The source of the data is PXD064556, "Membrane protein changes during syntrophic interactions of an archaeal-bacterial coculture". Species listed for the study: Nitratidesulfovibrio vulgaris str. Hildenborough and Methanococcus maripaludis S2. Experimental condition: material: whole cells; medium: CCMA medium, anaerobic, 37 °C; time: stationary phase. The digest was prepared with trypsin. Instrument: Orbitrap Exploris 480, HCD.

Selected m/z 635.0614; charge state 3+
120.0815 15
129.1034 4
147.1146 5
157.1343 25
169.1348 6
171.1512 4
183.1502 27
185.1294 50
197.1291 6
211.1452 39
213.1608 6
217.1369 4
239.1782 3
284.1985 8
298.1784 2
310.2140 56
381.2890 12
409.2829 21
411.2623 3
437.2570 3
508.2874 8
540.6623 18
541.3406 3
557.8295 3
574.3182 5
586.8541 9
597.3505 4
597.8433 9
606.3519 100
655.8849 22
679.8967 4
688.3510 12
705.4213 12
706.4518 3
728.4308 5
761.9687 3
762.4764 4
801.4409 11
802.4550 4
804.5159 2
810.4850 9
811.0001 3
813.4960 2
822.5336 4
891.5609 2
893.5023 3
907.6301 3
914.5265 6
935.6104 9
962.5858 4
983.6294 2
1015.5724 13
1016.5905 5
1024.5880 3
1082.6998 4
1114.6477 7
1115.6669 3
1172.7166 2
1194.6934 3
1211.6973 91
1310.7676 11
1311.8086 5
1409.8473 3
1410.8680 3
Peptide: ALVPLVVPVTLLNHYVR (99%)
PTMs: none | Molecular formula: C91H151N23O21 | Calculated monoisotopic mass: 1902.1455 Da | Cleavages seen: 13 of 16 | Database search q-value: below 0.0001 | Source protein: DUF1722 domain-containing protein (DVU_2976, Q726Y0) | Residues: 328-344 | Observed mass: 1902.162 Da
Annotation:
- a2, 157.1343
- internal VP-CO, 169.1348
- internal PL-CO, 183.1502
- b2, 185.1294
- internal VP, 197.1291
- internal PL, 211.1452
- internal LV, 213.1608
- b3, 284.1985
- internal PVT, 298.1784
- internal LVP, 310.2140
- internal VPLV, 409.2829
- internal PVTL, 411.2623
- y3, 437.2570
- y8²⁺, 508.2874
- y14³⁺, 540.6623
- y9²⁺, 557.8295
- y4, 574.3182
- y10-H2O²⁺, 597.3505
- y10-NH3²⁺, 597.8433
- y10²⁺, 606.3519
- y11²⁺, 655.8849
- y5, 688.3510
- y12²⁺, 705.4213
- y13²⁺, 761.9687
- y13²⁺ M+1, 762.4764
- y6, 801.4409
- y14²⁺, 810.4850
- y7, 914.5265
- y8, 1015.5724
- y9, 1114.6477
- y10, 1211.6973
- y11, 1310.7676
- y12, 1409.8473